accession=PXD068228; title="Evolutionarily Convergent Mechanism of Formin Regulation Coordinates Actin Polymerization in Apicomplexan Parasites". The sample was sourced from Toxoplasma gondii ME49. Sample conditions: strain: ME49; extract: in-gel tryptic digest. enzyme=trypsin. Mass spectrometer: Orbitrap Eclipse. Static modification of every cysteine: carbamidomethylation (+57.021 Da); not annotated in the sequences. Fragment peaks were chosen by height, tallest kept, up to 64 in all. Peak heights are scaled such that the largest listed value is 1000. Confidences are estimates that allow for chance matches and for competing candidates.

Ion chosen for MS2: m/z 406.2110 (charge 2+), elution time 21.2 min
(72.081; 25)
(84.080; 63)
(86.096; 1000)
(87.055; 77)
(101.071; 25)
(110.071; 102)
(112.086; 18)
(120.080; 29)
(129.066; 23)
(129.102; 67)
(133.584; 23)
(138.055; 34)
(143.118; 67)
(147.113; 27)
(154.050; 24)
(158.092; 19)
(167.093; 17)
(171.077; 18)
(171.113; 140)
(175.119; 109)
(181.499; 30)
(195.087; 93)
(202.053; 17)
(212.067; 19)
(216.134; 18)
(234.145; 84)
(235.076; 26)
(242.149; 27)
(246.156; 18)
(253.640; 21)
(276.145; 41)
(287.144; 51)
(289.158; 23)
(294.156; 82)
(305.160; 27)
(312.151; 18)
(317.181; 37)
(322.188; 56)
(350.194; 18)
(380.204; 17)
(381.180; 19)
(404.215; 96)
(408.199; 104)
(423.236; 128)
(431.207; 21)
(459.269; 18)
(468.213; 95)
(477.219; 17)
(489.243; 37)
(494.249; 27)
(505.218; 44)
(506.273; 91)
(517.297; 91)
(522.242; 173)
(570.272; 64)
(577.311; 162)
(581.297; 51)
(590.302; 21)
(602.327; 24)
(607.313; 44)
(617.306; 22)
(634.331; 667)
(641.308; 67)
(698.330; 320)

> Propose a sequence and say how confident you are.
LGAM[+15.9949]TFR (0.99)

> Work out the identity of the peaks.
imm L/I: 86.10
y6-CH4SO: 634.33
y6: 698.33
y5-CH4SO: 577.31
b2: 171.11
y3: 423.24
y1: 175.12
y4-CH4SO: 506.27
a2: 143.12
y5: 641.31
y4: 570.27
y2: 322.19
imm F: 120.08
y2-NH3: 305.16
b3: 242.15
GA-CO internal: 101.07
GA internal: 129.07
y1-NH3: 158.09
imm R-NH3: 112.09
y5-H2O^2: 312.15
Apparently also in the isolation window: HGVNNLLSM[+15.9949]SK (3+, m/z 405.88): y1 147.11, b2 195.09, y2 234.15, b3 294.16, y3 381.18, b4 408.20, y4 468.21, b5 522.24, y5 581.30